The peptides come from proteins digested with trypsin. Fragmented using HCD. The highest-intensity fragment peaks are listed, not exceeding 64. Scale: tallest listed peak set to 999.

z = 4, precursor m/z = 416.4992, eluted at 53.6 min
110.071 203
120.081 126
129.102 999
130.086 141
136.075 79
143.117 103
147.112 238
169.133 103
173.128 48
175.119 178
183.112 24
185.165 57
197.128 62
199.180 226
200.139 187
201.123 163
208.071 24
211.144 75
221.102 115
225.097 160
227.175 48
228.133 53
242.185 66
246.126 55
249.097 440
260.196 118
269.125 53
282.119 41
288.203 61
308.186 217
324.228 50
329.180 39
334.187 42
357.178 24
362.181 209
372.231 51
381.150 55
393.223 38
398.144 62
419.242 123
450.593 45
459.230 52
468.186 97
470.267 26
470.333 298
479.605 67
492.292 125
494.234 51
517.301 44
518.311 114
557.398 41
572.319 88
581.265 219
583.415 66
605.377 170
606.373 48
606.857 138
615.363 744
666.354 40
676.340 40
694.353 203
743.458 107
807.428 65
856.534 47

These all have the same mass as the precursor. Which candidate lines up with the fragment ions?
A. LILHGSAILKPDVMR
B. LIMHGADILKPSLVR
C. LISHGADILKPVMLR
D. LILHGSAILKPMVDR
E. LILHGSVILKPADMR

The peptide is LISHGADILKPVMLR (C). Matched b and y fragment ions: 4 for A, 4 for B, 16 for C, 4 for D and 4 for E.

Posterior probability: 0.99
Fragment annotation: 110.071 is imm(H) | 175.119 is y1 | 199.180 is a2 | 227.175 is b2 | 282.119 is internal-SHG | 288.203 is y2 | 308.186 is y5²⁺ | 357.178 is internal-GADI | 372.231 is y6²⁺ | 381.150 is internal-HGAD | 419.242 is y3 | 450.593 is y12³⁺ | 479.605 is y13³⁺ | 517.301 is y14³⁺ | 518.311 is y4 | 606.857 is y11²⁺ | 615.363 is y5 | 666.354 is a7 | 676.340 is b7-H2O | 694.353 is b7 | 743.458 is y6 | 807.428 is b8 | 856.534 is y7